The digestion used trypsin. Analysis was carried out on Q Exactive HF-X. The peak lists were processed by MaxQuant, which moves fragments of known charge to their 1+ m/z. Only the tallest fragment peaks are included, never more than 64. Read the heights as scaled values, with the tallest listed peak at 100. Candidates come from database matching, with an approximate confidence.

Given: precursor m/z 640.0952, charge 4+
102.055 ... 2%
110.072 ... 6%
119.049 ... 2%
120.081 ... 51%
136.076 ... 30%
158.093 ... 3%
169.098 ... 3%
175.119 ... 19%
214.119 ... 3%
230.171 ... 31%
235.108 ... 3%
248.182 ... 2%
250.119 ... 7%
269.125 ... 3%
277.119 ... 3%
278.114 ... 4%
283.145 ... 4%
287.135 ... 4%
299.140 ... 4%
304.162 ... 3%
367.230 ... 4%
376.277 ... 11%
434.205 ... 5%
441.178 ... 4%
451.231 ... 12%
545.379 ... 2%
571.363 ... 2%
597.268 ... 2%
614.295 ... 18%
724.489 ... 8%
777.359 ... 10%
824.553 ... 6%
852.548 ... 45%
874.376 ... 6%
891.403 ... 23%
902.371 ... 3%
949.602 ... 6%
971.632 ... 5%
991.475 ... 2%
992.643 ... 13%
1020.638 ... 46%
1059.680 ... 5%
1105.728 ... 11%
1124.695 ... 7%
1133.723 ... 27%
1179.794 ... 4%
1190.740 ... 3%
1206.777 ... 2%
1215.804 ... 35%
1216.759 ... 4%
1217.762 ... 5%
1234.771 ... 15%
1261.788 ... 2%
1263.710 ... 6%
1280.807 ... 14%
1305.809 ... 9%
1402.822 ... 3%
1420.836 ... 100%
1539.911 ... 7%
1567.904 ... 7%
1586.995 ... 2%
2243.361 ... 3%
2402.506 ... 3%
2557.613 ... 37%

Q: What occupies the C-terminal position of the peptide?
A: Residue: arginine (R).

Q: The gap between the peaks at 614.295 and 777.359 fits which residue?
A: Gap: 163.064 | Match: tyrosine (Y) | Residue mass: 163.063

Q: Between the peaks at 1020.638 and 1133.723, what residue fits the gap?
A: The separation is 113.085, consistent with leucine or isoleucine (L/I) at residue mass 113.084.

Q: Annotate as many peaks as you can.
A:
ion	m/z
imm(E)	102.06
imm(H)	110.07
imm(F)	120.08
imm(Y)	136.08
y1-NH3+	158.09
internal PA	169.10
y1+	175.12
internal VN	214.12
tag ion	230.17
internal NY-CO	250.12
internal FE	277.12
internal NY	278.11
y2-NH3+	287.14
y4-NH3++	299.14
y2+	304.16
b1+	367.23
y3-NH3+	434.21
internal NYY	441.18
y3+	451.23
y4-NH3+	597.27
y4+	614.30
b2+	724.49
y5+	777.36
a3+	824.55
b3+	852.55
y6-NH3+	874.38
y6+	891.40
b4+	949.60
a5+	992.64
b5+	1020.64
a6+	1105.73
b6+	1133.72
a7+	1206.78
b7-H2O+	1216.76
b7-H2O+ 13C	1217.76
b7+	1234.77
b8+	1305.81
b9-H2O+	1402.82
b9+	1420.84
a10+	1539.91
b10+	1567.90

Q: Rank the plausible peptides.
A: (tmt)-HK(tmt)QPALTADFVNYYFER, confident, 99%

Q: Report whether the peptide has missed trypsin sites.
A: Count: 1. Location: after K2.

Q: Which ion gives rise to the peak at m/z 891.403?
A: m/z 891.403 is labelled y6+, which refers to the last 6 residues (NYYFER), charge 1+.

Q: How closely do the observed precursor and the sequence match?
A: Theoretical m/z = 640.0955, thus error = -0.5 ppm.

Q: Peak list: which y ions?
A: y1, y2, y3, y4, y5 and y6.